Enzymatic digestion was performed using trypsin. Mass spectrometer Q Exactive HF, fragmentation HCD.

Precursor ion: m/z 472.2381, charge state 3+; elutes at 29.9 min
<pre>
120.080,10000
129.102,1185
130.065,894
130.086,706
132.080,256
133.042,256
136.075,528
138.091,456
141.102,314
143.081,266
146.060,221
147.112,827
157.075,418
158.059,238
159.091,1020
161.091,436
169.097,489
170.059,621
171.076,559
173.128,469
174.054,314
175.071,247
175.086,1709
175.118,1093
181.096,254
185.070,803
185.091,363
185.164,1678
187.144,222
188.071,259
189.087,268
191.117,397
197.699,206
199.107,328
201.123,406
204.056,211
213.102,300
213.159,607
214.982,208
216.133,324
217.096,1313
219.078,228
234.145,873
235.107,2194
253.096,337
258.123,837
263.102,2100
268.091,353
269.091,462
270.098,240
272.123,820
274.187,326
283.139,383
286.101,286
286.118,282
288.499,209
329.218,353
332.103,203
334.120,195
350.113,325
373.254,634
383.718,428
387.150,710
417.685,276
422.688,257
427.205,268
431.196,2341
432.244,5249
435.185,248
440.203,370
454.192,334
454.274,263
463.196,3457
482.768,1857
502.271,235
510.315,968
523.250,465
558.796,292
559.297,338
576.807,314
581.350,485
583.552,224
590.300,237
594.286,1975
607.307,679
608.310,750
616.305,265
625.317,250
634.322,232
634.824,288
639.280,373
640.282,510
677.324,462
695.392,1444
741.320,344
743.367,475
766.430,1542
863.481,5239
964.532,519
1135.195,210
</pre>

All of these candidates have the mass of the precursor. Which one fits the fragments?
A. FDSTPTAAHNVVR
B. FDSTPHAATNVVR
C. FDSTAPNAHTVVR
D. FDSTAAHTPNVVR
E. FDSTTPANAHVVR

Select E (FDSTTPANAHVVR). Counting the matched b and y ions gives 11 for A, 8 for B, 8 for C, 8 for D and 15 for E.

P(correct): 0.99
Ions assigned:
- 120.08: F immonium
- 432.24: y8(2+)
- 863.48: y8
- 235.11: a2
- 263.10: b2
- 482.77: y9(2+)
- 766.43: y7
- 695.39: y6
- 175.12: y1
- 510.32: y4
- 373.25: y3
- 171.08: internal-ST-18
- 964.53: y9
- 169.10: internal-PA
- 581.35: y5
- 161.09: internal-ST-28
- 383.72: y7(2+)
- 283.14: internal-PAN
- 199.11: internal-TP
- 274.19: y2
- 141.10: internal-PA-28
- 576.81: y11(2+)
- 634.82: y12(2+) iso1
- 189.09: internal-ST
- 181.10: internal-TP-18
- 625.32: y12-18(2+)
- 590.30: internal-PANAHV
- 634.32: y12(2+)